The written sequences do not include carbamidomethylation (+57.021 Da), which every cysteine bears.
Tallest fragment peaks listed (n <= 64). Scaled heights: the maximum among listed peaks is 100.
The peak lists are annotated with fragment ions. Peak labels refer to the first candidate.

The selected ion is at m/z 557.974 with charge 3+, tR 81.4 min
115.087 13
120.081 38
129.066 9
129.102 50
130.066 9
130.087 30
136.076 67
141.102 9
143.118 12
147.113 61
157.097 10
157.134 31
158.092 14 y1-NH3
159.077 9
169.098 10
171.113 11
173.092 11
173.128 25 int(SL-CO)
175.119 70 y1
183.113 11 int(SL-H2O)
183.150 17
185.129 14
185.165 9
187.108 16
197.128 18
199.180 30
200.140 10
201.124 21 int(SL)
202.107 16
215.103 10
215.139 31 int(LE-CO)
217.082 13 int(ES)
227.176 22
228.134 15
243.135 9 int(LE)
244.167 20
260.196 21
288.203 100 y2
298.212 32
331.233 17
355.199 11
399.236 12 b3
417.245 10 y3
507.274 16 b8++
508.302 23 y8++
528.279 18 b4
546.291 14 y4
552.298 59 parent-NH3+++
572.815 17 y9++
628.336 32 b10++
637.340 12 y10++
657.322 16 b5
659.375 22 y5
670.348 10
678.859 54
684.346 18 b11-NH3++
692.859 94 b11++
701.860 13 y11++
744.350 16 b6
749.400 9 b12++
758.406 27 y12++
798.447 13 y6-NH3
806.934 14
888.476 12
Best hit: RLEEESLRLEEIR (0.99)
PTMs: none | Elemental formula: C70H122N22O25 | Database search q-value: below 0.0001 | From protein: Transthyretin-like family protein (ttr-14, Q22192) | Taxon: Caenorhabditis elegans | Measured neutral mass: 1670.900 Da | Order not shown by the fragments: L7-R8

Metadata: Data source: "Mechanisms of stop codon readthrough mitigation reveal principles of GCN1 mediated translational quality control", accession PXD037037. Species in the dataset: Caenorhabditis elegans and Homo sapiens. Worm lysates were used for GFP-Trap or UV-crosslinked biotinylated-probe mRNA pull-down. Bound proteins were digested on-bead with the iST kit (trypsin) and measured label-free on a Q Exactive HF. Digestion enzyme: trypsin. The peptide ions were fragmented by HCD; the mass spectrometer was Q Exactive HF.